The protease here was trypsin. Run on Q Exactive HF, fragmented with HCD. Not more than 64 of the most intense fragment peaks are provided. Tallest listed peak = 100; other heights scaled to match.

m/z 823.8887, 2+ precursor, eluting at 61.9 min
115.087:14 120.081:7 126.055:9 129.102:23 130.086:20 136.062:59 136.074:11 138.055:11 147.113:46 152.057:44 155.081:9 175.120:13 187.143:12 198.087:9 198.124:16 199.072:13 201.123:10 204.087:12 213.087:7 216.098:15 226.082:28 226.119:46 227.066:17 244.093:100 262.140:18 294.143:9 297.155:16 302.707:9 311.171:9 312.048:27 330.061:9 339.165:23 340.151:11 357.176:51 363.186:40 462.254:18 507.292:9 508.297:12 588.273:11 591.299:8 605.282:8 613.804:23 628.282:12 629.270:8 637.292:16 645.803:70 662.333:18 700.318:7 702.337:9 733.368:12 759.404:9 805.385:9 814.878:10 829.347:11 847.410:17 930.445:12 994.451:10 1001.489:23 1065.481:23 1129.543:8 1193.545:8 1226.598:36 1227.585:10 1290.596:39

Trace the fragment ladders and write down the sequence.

The precursor has m/z 823.8887 and charge 2+, which gives a neutral mass of 1645.763 Da.

y series read C-terminus first; origin at water plus a proton (19.018):
y1 147.113: +128.095 = K
y2 262.140: +115.027 = D
y3 363.186: +101.046 = T
y4 462.254: +99.068 = V
y5 591.299: +129.045 = E
y6 662.333: +71.034 = A
y7 733.368: +71.035 = A
y8 847.410: +114.042 = N
y9 994.451: +147.041 = M(+15.99)
y10 1065.481: +71.030 = A
y11 1193.545: +128.064 = Q
y12 1290.596: +97.051 = P
How far from the last y ion to MH+? 356.17 = a gap of unknown composition

b series, reading in from the N-terminus, initial value a proton (1.007):
b2 244.093: +243.086 = a gap consistent with D + Q, or E + N, or G + W
b3 357.176: +113.083 = L/I

The steps fix {243.086}LPQAM[+15.9949]NAAEVTDK, where a mass stands for residues that they leave open. Read L as L or I.

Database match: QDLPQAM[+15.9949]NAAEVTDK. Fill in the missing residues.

243.086 = QD (calculated 243.086)
Calculated mass 1645.762 Da; observed 1645.763 Da.

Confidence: 99%
Marked peaks: y1-H2O (129.102); y1-NH3 (130.086); y1 (147.113); internal-PQ-CO (198.124); internal-VT (201.123); a2 (216.098); b2-H2O (226.082); internal-PQ (226.119); b2-NH3 (227.066); b2 (244.093); y2 (262.140); internal-PQA (297.155); b3-H2O (339.165); b3-NH3 (340.151); b3 (357.176); y3 (363.186); y4 (462.254); y11-H2O++ (588.273); y5 (591.299); y12-CH4SO++ (613.804); internal-PQAM[+15.9949]NA (629.270); y12-NH3++ (637.292); y12++ (645.803); y6 (662.333); y13++ (702.337); y7 (733.368); prec-H2O++ (814.878); y8 (847.410); y9-CH4SO (930.445); y9 (994.451); y10-CH4SO (1001.489); y10 (1065.481); y11-CH4SO (1129.543); y11 (1193.545); y12-CH4SO (1226.598); y12 (1290.596)